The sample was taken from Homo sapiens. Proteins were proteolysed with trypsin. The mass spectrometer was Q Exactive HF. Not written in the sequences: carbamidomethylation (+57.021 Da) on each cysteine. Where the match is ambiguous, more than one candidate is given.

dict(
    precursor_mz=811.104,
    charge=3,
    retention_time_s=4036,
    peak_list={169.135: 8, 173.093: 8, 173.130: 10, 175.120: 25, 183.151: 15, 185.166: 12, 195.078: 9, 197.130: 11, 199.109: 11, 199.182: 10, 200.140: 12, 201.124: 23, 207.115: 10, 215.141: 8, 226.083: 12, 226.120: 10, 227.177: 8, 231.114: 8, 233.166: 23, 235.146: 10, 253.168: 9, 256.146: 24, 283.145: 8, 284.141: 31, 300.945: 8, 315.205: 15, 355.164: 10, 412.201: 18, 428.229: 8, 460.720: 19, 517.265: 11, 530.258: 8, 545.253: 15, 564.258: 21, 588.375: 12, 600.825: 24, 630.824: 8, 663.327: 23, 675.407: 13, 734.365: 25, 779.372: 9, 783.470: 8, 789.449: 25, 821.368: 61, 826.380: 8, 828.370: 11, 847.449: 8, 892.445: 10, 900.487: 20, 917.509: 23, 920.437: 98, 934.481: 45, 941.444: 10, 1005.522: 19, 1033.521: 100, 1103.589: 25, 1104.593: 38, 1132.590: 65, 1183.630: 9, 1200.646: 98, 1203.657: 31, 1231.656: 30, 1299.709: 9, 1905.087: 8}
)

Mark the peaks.
internal-VP-CO 169.14, internal-VP 197.13, internal-LL-CO 199.18, internal-LL 227.18, b2-NH3+ 253.17, internal-PW-CO 256.15, internal-PW 284.14, internal-PWQ 412.20, b7++ 460.72, b8++ 517.27, b4+ 545.25, y5+ 588.38, y10++ 600.83, y6+ 675.41, y7+ 789.45, b6+ 821.37, a7+ 892.45, y8-NH3+ 900.49, y8+ 917.51, b7+ 920.44, a8+ 1005.52, b8+ 1033.52, y9+ 1103.59, a9+ 1104.59, b9+ 1132.59, y10+ 1200.65, a10+ 1203.66, b10+ 1231.66, y11+ 1299.71

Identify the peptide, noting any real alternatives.
#1 LRCDFEVLVVPWQNSSQLLK | very high